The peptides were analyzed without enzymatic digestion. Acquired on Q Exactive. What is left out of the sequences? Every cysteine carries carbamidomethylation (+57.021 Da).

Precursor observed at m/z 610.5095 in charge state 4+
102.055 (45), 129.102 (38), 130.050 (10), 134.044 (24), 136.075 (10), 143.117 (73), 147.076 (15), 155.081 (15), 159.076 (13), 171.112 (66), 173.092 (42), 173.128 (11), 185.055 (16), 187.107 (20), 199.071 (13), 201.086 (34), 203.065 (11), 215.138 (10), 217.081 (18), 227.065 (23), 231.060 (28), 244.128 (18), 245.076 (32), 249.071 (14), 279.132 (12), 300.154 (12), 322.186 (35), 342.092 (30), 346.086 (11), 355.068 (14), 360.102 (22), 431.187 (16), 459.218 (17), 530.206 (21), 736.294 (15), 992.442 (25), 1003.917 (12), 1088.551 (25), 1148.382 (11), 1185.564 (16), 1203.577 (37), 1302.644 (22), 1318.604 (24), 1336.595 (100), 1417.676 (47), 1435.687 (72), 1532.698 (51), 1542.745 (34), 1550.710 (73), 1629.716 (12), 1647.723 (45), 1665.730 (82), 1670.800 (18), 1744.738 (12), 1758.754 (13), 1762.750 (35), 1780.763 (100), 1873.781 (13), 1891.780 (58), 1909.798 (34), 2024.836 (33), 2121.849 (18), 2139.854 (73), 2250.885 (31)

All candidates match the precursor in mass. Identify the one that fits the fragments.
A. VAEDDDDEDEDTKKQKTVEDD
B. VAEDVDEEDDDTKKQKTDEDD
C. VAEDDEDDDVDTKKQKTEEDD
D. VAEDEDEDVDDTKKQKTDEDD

VAEDDEDDDVDTKKQKTEEDD, labeled C. Count the b and y ions that match: 10 for A, 6 for B, 14 for C and 7 for D.

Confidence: very strong
Fragment annotation:
- 102.055: imm(E)
- 134.044: y1
- 143.117: a2
- 171.112: b2
- 173.092: int(AE-CO)
- 199.071: int(DT-H2O)
- 201.086: int(AE)
- 217.081: int(DT)
- 227.065: int(ED-H2O)
- 231.060: y2-H2O
- 245.076: int(ED)
- 249.071: y2
- 300.154: b3
- 346.086: int(DDD)
- 360.102: y3-H2O
- 530.206: b5
- 736.294: y6
- 992.442: y8
- 1003.917: y17-H2O^2
- 1203.577: y10-H2O
- 1318.604: y11-H2O
- 1417.676: y12-H2O
- 1435.687: y12
- 1532.698: y13-H2O
- 1550.710: y13
- 1647.723: y14-H2O
- 1665.730: y14
- 1762.750: y15-H2O
- 1780.763: y15
- 1891.780: y16-H2O
- 1909.798: y16
- 2024.836: y17
- 2121.849: y18-H2O
- 2139.854: y18
- 2250.885: y19-H2O